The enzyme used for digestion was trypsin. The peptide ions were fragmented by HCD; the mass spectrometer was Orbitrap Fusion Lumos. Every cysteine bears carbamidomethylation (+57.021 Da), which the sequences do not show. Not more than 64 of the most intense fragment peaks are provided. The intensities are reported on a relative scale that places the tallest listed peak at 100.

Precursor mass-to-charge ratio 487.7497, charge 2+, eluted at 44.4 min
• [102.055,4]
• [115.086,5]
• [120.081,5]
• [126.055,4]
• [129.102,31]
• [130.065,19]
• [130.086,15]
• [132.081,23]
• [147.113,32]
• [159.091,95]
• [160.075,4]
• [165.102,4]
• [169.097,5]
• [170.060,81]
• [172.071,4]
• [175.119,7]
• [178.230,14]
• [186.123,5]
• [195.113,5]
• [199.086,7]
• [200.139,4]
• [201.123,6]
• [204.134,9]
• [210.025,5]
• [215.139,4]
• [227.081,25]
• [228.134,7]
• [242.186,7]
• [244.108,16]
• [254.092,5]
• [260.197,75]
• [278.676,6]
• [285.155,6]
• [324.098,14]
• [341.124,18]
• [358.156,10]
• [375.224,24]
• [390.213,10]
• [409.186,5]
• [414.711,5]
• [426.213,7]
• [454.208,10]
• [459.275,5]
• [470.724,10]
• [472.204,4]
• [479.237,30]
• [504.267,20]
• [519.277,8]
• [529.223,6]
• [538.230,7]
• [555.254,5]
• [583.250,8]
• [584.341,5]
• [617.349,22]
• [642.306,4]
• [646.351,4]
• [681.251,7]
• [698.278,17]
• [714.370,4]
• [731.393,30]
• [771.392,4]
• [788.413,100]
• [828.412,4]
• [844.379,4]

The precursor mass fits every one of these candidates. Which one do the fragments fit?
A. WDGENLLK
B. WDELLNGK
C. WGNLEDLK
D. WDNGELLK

WGNLEDLK, listed as C. Count the b and y ions that match: 3 for A, 3 for B, 8 for C and 3 for D.

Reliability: 99%
Peak annotations:
- 147.113: y1
- 260.197: y2
- 375.224: y3
- 504.267: y4
- 617.349: y5
- 731.393: y6
- 788.413: y7
- 244.108: b2
- 129.102: y1-H2O
- 130.086: y1-NH3
- 242.186: y2-H2O
- 714.370: y6-NH3
- 771.392: y7-NH3
- 341.124: b3-NH3
- 454.208: b4-NH3
- 583.250: b5-NH3
- 698.278: b6-NH3
- 479.237: parent-NH3^2+
- 172.071: internal GN
- 200.139: internal NL-CO
- 228.134: internal NL
- 285.155: internal GNL
- 472.204: internal NLED
- 102.055: imm E
- 159.091: imm W